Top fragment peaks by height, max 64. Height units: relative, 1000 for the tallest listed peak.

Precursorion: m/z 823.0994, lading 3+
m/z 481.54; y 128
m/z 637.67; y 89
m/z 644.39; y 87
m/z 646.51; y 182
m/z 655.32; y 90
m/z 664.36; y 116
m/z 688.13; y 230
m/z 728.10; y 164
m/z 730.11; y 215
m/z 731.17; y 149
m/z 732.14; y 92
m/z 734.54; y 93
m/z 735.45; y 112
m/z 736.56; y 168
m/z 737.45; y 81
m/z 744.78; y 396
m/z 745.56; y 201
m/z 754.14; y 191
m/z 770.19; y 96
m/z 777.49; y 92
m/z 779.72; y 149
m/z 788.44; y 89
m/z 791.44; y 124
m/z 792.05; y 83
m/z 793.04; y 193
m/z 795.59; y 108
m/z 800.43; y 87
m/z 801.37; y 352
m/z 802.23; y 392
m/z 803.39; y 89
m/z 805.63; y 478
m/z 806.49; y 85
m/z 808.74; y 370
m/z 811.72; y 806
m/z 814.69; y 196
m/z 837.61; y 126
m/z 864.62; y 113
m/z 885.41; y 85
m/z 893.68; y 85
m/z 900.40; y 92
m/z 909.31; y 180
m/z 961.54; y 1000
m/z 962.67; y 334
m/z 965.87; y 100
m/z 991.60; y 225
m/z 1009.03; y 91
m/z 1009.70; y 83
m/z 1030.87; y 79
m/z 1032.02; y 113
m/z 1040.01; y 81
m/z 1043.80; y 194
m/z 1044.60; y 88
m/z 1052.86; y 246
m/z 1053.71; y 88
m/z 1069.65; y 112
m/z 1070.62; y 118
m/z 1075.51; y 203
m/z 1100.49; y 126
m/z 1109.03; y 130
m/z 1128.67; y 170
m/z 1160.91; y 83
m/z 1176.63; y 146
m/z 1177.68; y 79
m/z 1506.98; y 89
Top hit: SYLSSIERNLQTNPSIQFLEK
Estimated confidence: confident, 99%
PTMs: none | Molecular formula: C109H175N29O36 | Theoretical neutral mass: 2466.2755 Da | Matched intensity: 39% | Protein match: HTH-type transcriptional regulator SinR (sinR, P06533) | Location: 29-49 | Precursor neutral mass: 2466.276 Da | Order taken from the database: S1-Y2, E7-Q11, Q17-F18, L19-K21
Labelled peaks:
664.36,y5
777.49,y6
864.62,y7
961.54,y8
481.54,y8²⁺
1075.51,y9
1176.63,y10
909.31,y15²⁺
965.87,y16²⁺
1009.03,y17²⁺
1052.86,y18²⁺
1109.03,y19²⁺
646.51,b11²⁺
754.14,b13²⁺
802.23,b14²⁺
1040.01,b18²⁺
744.78,b13-H2O²⁺
893.68,b16-H2O²⁺
1030.87,b18-H2O²⁺
962.67,y8 isotope
1177.68,y10 isotope

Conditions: The biological source of the sample is Bacillus subtilis subsp. subtilis str. 168. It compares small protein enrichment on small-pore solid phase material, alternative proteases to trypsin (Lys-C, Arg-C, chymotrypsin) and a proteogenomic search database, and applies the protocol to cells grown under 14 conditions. Conditions of this sample: strain: 168 trp+; material: cells; extract: Lys-C digest; method: LTQ Orbitrap Elite, CID. Digested with trypsin. MS2 fragmentation method: CID. Fragments were measured at unit resolution, so match them within 0.5 m/z.